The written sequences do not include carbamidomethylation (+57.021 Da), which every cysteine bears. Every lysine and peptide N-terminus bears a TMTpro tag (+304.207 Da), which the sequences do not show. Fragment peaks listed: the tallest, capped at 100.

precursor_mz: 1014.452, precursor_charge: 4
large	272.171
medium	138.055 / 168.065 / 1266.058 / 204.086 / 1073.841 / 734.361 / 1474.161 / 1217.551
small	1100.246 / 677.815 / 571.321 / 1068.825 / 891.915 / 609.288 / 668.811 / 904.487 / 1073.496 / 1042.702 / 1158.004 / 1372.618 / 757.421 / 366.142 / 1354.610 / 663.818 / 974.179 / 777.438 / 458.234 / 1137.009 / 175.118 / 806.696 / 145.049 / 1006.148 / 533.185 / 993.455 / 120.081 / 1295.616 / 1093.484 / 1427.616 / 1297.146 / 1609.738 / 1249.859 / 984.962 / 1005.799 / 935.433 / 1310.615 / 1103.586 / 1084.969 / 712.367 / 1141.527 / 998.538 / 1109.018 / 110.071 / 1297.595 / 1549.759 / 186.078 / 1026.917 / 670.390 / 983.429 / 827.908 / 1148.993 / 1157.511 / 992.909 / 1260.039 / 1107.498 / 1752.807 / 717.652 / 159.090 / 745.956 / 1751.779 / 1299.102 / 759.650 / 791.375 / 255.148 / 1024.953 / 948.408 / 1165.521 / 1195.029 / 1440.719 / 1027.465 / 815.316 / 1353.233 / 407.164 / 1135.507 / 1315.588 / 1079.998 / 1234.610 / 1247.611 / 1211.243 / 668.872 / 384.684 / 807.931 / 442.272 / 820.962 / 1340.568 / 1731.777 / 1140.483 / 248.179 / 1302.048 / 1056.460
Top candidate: HNNDTQHIWESDSNEFSVIADPR with an N-glycan of about 1038 Da, composition not settled, taking the precursor as the M+1 isotope peak
How sure: 0.90
Observed mass: 4053.779 Da
Ions assigned: {"y(2)": 272.171, "HexNAc fragment": 138.055, "HexNAc-2H2O": 168.065, "HexNAc": 204.086, "y(5)": 571.321, "y(11)-NH3^2": 609.288, "y(8)": 904.487, "Y1^3": 1073.496, "b(21)^2": 1372.618, "y(7)": 757.421, "HexHexNAc": 366.142, "y(4)": 458.234, "y(1)": 175.118, "imm F": 120.081, "Y1^2": 1609.738, "Y0^3": 1005.799, "imm H": 110.071, "HexNAc-H2O": 186.078, "y(6)": 670.390, "b(14)-NH3^2": 983.429, "y(19)-NH3^2": 1107.498, "imm W": 159.090, "y(15)": 1751.779, "y(2)-NH3": 255.148, "y(11)": 1234.610, "b(8)-NH3": 1247.611, "b(4)-NH3^2": 384.684, "b(1)": 442.272, "b(15)^2": 1056.460}

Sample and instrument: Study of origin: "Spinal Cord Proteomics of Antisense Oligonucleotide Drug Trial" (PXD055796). The specimen is from Homo sapiens. Sample conditions: run type: fraction series; material: spinal cord tissue; extract: high-pH reversed-phase peptide fraction; fraction: 43. Cleavage enzyme: trypsin. The fragmentation method was HCD, and the measurements were made on Orbitrap Astral.